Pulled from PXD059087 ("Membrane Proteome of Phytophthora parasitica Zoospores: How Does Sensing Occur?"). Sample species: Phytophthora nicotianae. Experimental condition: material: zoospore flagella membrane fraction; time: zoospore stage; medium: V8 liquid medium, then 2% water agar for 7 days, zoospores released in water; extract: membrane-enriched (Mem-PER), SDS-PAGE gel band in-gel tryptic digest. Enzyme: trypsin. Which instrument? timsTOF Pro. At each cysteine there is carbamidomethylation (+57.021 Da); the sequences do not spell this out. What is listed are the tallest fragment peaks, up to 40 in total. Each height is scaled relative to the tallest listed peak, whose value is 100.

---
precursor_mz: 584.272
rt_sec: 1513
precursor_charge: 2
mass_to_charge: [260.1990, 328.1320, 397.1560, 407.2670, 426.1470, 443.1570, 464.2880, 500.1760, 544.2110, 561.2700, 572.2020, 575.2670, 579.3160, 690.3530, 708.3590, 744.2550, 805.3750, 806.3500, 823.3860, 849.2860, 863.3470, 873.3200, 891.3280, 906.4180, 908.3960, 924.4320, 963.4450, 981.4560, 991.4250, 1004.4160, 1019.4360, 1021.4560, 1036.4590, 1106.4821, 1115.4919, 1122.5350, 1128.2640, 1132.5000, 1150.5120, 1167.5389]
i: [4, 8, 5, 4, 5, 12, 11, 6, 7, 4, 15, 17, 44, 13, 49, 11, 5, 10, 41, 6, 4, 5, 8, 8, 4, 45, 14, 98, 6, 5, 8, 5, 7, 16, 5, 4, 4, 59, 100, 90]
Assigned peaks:
ion	m/z
y9	981.4560
parent	1167.5389
y6	708.3590
y8	924.4320
y5	579.3160
y7	823.3860
parent-H2O++	575.2670
y9-H2O	963.4450
y6-H2O	690.3530
y4	464.2880
b7-NH3	744.2550
y8-H2O	906.4180
y7-H2O	805.3750
y3	407.2670
y2	260.1990
Possible sequences: {"WGTDEN(+0.98)GFIK": "99%"}
Modifications: deamidation on N6
Formula: C53H74N12O18
Calculated mass: 1166.5244 Da
Intensity explained: 59%
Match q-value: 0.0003
Measured neutral mass: 1166.529 Da